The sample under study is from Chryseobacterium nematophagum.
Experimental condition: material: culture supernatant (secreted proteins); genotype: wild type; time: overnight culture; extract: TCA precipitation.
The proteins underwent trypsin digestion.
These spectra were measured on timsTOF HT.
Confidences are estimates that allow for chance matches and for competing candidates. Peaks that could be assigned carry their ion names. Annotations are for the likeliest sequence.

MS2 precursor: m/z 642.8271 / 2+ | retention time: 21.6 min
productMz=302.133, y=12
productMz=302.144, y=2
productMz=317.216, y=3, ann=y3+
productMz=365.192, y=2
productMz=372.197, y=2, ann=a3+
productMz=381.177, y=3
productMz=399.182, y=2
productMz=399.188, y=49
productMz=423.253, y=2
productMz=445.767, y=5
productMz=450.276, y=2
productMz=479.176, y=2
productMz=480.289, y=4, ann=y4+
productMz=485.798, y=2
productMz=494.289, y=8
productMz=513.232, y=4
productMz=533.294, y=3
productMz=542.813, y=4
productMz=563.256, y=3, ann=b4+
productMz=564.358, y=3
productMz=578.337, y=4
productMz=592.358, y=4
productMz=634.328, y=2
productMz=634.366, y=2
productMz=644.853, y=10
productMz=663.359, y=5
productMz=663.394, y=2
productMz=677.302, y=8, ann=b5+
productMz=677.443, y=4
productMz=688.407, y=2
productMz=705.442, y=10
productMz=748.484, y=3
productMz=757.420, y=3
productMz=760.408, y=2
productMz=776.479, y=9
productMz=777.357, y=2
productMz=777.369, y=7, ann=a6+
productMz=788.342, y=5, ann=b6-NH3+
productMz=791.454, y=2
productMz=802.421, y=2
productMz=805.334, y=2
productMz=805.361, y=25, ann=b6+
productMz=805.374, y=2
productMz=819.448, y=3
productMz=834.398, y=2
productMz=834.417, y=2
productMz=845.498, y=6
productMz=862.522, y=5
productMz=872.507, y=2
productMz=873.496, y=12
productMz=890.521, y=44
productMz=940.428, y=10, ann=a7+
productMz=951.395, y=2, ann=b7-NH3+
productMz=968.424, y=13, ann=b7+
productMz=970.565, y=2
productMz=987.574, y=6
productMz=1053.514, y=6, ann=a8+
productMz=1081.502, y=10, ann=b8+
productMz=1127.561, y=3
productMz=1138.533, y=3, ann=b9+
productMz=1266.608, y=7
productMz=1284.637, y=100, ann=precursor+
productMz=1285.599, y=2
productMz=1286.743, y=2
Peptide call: NREYNQYLGK (prob. 99%)
Mods: none | Formula: C56H85N17O18 | Precursor error: +10.7 ppm | Matched intensity: 42% | Backbone bonds with an ion: 6 of 9 | Species: Chryseobacterium nematophagum | Measured neutral mass: 1283.640 Da | Residues the ladder does not order: N1-Y4